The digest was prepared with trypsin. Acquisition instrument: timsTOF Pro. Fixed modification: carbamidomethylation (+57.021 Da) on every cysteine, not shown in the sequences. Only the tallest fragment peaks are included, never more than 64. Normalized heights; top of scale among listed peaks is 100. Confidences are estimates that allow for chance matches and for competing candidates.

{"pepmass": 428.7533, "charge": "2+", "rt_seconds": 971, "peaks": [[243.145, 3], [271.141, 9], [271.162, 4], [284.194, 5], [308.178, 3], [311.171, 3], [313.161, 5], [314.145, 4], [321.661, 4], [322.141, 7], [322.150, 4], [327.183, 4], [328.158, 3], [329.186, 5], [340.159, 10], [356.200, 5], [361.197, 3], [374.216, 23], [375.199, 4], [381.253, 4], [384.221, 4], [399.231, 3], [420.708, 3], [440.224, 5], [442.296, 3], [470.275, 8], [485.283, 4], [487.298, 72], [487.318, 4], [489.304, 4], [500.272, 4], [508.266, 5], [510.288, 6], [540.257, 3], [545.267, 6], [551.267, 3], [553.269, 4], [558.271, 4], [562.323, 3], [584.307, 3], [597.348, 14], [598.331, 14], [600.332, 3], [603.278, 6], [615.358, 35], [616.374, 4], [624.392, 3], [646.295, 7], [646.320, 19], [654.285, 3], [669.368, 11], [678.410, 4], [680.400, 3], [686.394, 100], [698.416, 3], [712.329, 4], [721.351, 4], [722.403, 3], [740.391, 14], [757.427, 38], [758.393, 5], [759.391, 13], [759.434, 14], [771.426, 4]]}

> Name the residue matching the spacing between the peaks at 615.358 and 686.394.
A residue mass of 71.037, that of alanine (A), matches the observed gap of 71.036.

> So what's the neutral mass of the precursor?
855.492 Da, found by subtracting 1.00728 from the m/z and multiplying the difference by 2.

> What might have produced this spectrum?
{"VAAQIAQR": 0.99}

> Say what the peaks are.
  374.216 y3
  487.298 y4
  615.358 y5
  308.178 y5^2
  686.394 y6
  757.427 y7
  470.275 y4-NH3
  598.331 y5-NH3
  669.368 y6-NH3
  740.391 y7-NH3
  271.141 internal-AAQ
  384.221 internal-AAQI

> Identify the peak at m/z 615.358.
The peak at m/z 615.358 comes from y5, that is, the last 5 residues (QIAQR), charge 1+.